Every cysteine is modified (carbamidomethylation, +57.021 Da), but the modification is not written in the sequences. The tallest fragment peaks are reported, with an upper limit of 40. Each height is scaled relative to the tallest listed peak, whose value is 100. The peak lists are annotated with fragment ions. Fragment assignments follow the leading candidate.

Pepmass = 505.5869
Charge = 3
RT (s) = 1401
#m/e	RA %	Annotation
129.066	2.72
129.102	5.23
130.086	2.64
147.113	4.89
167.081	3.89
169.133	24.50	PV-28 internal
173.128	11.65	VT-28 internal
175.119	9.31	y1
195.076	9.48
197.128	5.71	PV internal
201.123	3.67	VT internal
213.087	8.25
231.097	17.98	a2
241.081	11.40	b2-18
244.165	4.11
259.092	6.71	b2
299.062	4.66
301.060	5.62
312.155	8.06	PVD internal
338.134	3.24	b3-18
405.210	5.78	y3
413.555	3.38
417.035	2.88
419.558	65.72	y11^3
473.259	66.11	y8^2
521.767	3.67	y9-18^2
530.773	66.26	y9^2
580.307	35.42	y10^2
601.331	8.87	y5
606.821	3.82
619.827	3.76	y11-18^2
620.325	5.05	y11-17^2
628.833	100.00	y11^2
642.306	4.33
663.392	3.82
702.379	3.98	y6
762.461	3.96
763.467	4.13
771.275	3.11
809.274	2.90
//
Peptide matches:
- EEPVDSRTPVTER (firm, 99%)
Mods: none
Elemental formula: C62H103N19O25
Precursor mass error: +1.1 ppm
Share of listed intensity explained: 85%
Bond coverage: 8 of 12
Protein match: Methyl-CpG-binding protein 2 (MECP2, P51608)
Taxon: Homo sapiens
Measured neutral mass: 1513.739 Da

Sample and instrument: Sampled organism(s): Homo sapiens. The protease here was trypsin. Dissociation method: HCD.